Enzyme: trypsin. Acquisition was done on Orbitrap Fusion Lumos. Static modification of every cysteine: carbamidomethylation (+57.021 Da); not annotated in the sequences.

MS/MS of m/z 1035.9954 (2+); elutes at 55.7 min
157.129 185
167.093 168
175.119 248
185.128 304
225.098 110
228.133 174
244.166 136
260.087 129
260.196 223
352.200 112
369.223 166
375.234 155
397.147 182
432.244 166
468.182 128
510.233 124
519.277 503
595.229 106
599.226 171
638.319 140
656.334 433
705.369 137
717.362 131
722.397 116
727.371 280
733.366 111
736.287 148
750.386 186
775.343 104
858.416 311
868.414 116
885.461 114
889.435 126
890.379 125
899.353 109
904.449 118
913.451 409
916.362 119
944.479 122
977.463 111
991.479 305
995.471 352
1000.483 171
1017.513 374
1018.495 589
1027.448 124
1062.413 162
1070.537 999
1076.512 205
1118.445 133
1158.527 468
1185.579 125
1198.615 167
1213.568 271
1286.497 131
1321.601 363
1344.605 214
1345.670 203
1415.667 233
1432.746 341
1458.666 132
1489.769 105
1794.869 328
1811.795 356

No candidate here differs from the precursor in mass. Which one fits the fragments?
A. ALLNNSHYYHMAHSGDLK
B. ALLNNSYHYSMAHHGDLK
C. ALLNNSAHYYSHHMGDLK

The peptide is ALLNNSHYYHMAHSGDLK (A). Matches among the b and y ions: 19 for A, 10 for B and 6 for C.

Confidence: 99%
Interpreted peaks: y2 at 260.196; y4 at 432.244; y5 at 519.277; y6 at 656.334; y7 at 727.371; y8 at 858.416; y9 at 995.471; y10 at 1158.527; y11 at 1321.601; y12 at 1458.666; y17++ at 1000.483; b2 at 185.128; b7 at 750.386; b8 at 913.451; b9 at 1076.512; b10 at 1213.568; b11 at 1344.605; b12 at 1415.667; b16 at 1811.795; y6-H2O at 638.319; y9-H2O at 977.463; y17-H2O++ at 991.479; b7-NH3 at 733.366; a7 at 722.397; a8 at 885.461; a10 at 1185.579; SH internal at 225.098; LN internal at 228.133; SGD internal at 260.087; HSGD internal at 397.147; YYHM internal at 595.229